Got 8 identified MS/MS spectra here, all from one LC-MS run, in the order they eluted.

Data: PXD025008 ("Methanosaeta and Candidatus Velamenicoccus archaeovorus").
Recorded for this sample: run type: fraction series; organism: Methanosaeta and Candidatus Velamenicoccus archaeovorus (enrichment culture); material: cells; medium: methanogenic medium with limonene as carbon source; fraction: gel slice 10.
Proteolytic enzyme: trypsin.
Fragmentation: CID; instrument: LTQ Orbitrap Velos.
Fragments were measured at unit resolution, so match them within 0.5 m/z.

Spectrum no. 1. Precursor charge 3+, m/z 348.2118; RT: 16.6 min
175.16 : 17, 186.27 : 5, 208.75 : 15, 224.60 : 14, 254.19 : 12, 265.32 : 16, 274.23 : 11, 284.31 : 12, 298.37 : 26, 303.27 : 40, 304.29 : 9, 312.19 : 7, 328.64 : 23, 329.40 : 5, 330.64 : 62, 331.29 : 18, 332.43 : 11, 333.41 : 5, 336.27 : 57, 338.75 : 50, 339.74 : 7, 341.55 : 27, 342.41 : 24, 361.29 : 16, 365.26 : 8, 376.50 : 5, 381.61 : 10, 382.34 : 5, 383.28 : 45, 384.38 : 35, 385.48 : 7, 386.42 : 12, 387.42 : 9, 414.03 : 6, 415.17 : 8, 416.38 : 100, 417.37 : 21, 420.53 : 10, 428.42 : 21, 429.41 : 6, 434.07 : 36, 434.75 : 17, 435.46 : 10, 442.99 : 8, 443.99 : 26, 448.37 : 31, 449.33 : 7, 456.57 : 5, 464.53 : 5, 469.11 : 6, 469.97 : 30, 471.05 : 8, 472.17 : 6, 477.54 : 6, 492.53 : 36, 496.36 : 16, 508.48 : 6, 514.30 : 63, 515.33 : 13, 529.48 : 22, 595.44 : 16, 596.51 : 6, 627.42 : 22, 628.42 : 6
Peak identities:
m/z 175.16: y1 +R
m/z 303.27: y2 +K
m/z 416.38: y3 +L
m/z 208.75: y3++
m/z 529.48: y4 +I
m/z 265.32: y4++
m/z 330.64: y5++ +M
m/z 443.99: y7++ +PE
m/z 254.19: b2 +RP
m/z 383.28: b3 +E
m/z 514.30: b4 +M
m/z 627.42: b5 +I
m/z 365.26: b3-H2O
m/z 434.75: b7++ or y7-H2O++
m/z 417.37: y3 M+1
m/z 515.33: b4 M+1
m/z 628.42: b5 M+1
Ranked matches:
1. RPEMILKR (0.99)

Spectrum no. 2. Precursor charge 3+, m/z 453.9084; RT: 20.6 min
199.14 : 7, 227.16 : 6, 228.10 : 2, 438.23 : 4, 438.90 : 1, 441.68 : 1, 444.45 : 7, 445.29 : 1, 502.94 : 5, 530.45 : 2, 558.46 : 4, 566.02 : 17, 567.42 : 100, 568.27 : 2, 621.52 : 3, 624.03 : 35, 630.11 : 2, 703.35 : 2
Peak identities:
m/z 438.23: y7++
m/z 502.94: y8++ +E
m/z 567.42: y9++ +E
m/z 624.03: y10++ +L
m/z 227.16: b2 +IL
m/z 558.46: y9-H2O++
m/z 199.14: a2
Ranked matches:
1. ILEESRQEVEK (0.90)

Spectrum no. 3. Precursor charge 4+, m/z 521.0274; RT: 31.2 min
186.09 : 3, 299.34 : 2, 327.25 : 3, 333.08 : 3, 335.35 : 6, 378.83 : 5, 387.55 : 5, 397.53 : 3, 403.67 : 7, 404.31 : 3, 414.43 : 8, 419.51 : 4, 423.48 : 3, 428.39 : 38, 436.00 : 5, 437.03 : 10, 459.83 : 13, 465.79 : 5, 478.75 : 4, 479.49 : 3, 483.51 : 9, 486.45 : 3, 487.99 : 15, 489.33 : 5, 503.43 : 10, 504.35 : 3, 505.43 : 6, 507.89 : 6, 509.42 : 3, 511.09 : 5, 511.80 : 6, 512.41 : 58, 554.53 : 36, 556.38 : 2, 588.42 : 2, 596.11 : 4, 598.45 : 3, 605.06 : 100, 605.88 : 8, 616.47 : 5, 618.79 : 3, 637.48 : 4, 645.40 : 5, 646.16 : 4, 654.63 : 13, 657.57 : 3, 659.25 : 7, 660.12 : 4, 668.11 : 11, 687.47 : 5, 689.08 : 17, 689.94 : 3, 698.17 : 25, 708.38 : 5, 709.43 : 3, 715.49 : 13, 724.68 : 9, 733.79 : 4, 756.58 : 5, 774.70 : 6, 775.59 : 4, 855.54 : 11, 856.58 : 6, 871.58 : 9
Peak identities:
m/z 554.53: y10++
m/z 605.06: y11++ +T
m/z 654.63: y12++ +V
m/z 698.17: y13++ +S
m/z 616.47: b6
m/z 687.47: b7 +A
m/z 487.99: b10++ +SVT
m/z 689.08: y13-H2O++
m/z 855.54: b9-H2O
m/z 428.39: b9-H2O++
m/z 437.03: y12+++ or b9++
m/z 856.58: b9-H2O M+1
Ranked matches:
1. KDTGITASVTFRPTSTSPSK (0.90)

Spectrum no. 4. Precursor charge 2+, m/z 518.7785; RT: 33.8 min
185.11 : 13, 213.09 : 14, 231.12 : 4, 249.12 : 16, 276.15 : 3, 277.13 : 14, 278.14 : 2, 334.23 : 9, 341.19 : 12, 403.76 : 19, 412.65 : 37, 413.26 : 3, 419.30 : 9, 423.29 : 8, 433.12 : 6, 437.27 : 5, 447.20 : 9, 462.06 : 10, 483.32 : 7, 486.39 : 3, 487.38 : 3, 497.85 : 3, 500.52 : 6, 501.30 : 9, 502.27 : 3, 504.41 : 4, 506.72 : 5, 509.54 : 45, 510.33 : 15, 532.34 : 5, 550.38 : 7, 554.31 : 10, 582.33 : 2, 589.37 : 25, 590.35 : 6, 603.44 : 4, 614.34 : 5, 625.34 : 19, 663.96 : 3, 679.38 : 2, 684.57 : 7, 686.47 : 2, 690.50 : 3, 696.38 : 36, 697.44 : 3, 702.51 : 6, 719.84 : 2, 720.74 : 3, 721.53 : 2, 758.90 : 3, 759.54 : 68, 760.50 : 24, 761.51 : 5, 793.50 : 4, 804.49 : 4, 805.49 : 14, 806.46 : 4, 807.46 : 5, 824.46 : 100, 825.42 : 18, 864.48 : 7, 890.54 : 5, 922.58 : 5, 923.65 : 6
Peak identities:
m/z 276.15: y2 +EK
m/z 423.29: y3 +F
m/z 554.31: y4 +M
m/z 625.34: y5 +A
m/z 696.38: y6 +A
m/z 824.46: y7 +Q
m/z 412.65: y7++
m/z 923.65: y8 +V
m/z 213.09: b2 +IV
m/z 341.19: b3 +Q
m/z 483.32: b5 +AA
m/z 614.34: b6 +M
m/z 890.54: b8 +FE
m/z 679.38: y6-NH3
m/z 807.46: y7-NH3
m/z 403.76: y7-H2O++
m/z 185.11: a2
m/z 509.54: prec-H2O++
m/z 697.44: y6 M+1
m/z 825.42: y7 M+1
Ranked matches:
1. IVQAAMFEK (0.99)

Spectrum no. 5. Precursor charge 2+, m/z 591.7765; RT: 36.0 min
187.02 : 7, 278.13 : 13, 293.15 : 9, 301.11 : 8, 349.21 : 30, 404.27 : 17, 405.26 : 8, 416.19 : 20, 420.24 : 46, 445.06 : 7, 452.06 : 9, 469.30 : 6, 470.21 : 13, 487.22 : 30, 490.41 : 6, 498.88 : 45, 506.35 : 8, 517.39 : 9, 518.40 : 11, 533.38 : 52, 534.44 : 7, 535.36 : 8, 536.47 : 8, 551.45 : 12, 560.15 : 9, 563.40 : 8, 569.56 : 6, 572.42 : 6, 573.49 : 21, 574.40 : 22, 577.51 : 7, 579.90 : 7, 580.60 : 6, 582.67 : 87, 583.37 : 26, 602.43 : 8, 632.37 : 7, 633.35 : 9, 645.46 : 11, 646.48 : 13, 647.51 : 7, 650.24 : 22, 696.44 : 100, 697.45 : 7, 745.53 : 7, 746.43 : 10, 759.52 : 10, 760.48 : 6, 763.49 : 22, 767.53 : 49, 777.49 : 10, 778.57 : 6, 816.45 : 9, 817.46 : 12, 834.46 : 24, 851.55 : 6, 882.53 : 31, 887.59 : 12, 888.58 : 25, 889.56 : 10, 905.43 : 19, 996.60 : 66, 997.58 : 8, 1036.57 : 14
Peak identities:
m/z 278.13: y2 +MK
m/z 349.21: y3 +A
m/z 420.24: y4 +A
m/z 533.38: y5 +L
m/z 696.44: y6 +Y
m/z 767.53: y7 +A
m/z 882.53: y8 +D
m/z 996.60: y9 +N
m/z 498.88: y9++
m/z 563.40: y10++ +E
m/z 187.02: b2 +GE
m/z 301.11: b3 +N
m/z 416.19: b4 +D
m/z 487.22: b5 +A
m/z 650.24: b6 +Y
m/z 763.49: b7 +L
m/z 834.46: b8 +A
m/z 905.43: b9 +A
m/z 1036.57: b10 +M
m/z 469.30: b5-H2O
m/z 470.21: b5-NH3
m/z 632.37: b6-H2O
m/z 633.35: b6-NH3
m/z 746.43: b7-NH3
m/z 816.45: b8-H2O
m/z 817.46: b8-NH3
m/z 582.67: prec-H2O++
m/z 534.44: y5 M+1
m/z 697.45: y6 M+1
m/z 997.58: y9 M+1
Ranked matches:
1. GENDAYLAAMK (0.99)

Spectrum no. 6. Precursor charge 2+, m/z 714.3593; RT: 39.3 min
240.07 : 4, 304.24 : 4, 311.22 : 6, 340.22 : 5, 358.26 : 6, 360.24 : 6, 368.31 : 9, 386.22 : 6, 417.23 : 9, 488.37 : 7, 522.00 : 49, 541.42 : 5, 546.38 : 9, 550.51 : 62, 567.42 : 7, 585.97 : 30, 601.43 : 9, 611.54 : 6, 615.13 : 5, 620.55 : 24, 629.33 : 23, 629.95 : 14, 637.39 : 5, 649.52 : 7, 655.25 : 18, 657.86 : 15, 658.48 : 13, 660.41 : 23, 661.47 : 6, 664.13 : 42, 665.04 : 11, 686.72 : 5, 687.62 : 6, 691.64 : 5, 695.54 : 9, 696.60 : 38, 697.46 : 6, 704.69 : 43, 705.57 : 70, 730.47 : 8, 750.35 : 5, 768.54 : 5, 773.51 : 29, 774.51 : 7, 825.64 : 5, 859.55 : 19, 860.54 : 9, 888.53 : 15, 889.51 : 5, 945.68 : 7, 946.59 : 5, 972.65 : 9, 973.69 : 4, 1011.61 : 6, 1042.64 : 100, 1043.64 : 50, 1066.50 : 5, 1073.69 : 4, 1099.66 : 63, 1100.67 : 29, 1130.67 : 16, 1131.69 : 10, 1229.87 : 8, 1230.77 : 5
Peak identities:
m/z 304.24: y2 +ER
m/z 417.23: y3 +L
m/z 546.38: y4 +E
m/z 660.41: y5 +N
m/z 773.51: y6 +L
m/z 888.53: y7 +D
m/z 945.68: y8 +G
m/z 1042.64: y9 +P
m/z 522.00: y9++
m/z 1099.66: y10 +G
m/z 550.51: y10++
m/z 585.97: y11++ +A
m/z 629.33: y12++ +S
m/z 657.86: y13++ +G
m/z 386.22: b5
m/z 655.25: b8 +PGD
m/z 768.54: b9 +L
m/z 1011.61: b11 +NE
m/z 620.55: y12-H2O++
m/z 240.07: b3-H2O
m/z 311.22: b4-H2O
m/z 368.31: b5-H2O
m/z 637.39: b8-H2O
m/z 358.26: a5
m/z 705.57: prec-H2O++
m/z 661.47: y5 M+1
m/z 774.51: y6 M+1
m/z 889.51: y7 M+1
m/z 946.59: y8 M+1
m/z 1043.64: y9 M+1
m/z 1100.67: y10 M+1
Ranked matches:
1. IGSAGPGDLNELER (0.99)

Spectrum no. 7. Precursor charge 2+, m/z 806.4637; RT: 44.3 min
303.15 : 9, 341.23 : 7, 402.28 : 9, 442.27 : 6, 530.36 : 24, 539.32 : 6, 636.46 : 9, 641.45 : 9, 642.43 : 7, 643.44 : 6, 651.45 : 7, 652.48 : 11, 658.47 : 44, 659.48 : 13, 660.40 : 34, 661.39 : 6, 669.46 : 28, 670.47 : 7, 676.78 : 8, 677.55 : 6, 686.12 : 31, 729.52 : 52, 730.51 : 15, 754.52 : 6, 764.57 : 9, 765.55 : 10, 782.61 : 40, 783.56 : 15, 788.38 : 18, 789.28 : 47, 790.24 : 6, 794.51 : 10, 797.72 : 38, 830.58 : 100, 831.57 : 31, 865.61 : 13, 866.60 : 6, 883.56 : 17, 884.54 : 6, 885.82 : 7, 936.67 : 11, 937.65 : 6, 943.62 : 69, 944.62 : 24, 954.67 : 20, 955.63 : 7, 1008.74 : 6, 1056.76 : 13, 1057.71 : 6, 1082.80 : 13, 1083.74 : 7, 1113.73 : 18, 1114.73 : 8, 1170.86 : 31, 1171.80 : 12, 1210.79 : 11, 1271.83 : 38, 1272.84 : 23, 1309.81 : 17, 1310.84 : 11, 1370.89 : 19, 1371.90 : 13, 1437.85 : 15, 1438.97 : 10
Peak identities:
m/z 303.15: y2 +QR
m/z 402.28: y3 +V
m/z 530.36: y4 +Q
m/z 658.47: y5 +Q
m/z 729.52: y6 +A
m/z 830.58: y7 +T
m/z 943.62: y8 +L
m/z 1056.76: y9 +L
m/z 1113.73: y10 +G
m/z 1170.86: y11 +G
m/z 1271.83: y12 +T
m/z 636.46: y12++
m/z 1370.89: y13 +V
m/z 686.12: y13++
m/z 341.23: b3 +LQV
m/z 442.27: b4 +T
m/z 669.46: b7 +GGL
m/z 782.61: b8 +L
m/z 883.56: b9 +T
m/z 954.67: b10 +A
m/z 1082.80: b11 +Q
m/z 1210.79: b12 +Q
m/z 1309.81: b13 +V
m/z 1437.85: b14 +Q
m/z 539.32: b6-NH3
m/z 651.45: b7-H2O
m/z 652.48: b7-NH3
m/z 764.57: b8-H2O
m/z 765.55: b8-NH3
m/z 865.61: b9-H2O
m/z 936.67: b10-H2O
m/z 754.52: a8
m/z 641.45: y5-NH3 or a7
m/z 797.72: prec-H2O++
m/z 659.48: y5 M+1
m/z 670.47: b7 M+1
m/z 730.51: y6 M+1
m/z 783.56: b8 M+1
m/z 831.57: y7 M+1
m/z 884.54: b9 M+1
m/z 944.62: y8 M+1
m/z 955.63: b10 M+1
m/z 1057.71: y9 M+1
m/z 1083.74: b11 M+1
m/z 1114.73: y10 M+1
m/z 1171.80: y11 M+1
m/z 1272.84: y12 M+1
m/z 1310.84: b13 M+1
m/z 1371.90: y13 M+1
m/z 1438.97: b14 M+1
Ranked matches:
1. LQVTGGLLTAQQVQR (0.99)

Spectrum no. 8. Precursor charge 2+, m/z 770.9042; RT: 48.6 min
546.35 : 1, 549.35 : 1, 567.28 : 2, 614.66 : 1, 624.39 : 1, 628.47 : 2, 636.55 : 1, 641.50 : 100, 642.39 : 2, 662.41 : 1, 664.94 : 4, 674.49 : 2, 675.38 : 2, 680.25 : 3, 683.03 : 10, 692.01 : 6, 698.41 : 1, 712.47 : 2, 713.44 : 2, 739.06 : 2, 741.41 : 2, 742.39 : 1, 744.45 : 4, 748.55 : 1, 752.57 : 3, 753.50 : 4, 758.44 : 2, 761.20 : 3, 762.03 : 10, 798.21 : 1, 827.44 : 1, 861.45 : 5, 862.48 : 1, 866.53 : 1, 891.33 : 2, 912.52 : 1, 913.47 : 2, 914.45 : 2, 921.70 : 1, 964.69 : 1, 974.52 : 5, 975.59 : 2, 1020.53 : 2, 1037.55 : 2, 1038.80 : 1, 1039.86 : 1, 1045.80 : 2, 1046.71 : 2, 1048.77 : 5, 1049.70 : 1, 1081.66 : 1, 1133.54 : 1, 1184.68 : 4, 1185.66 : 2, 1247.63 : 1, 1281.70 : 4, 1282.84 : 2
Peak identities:
m/z 675.38: y6
m/z 861.45: y7 +W
m/z 974.52: y8 +L
m/z 1184.68: y10 +PI
m/z 1281.70: y11 +P
m/z 641.50: y11++
m/z 692.01: y12++ +T
m/z 567.28: b6
m/z 683.03: y12-H2O++
m/z 762.03: prec-H2O++
m/z 862.48: y7 M+1
m/z 975.59: y8 M+1
m/z 1185.66: y10 M+1
m/z 1282.84: y11 M+1
Ranked matches:
1. TGTPPILWEQAAEK (0.99)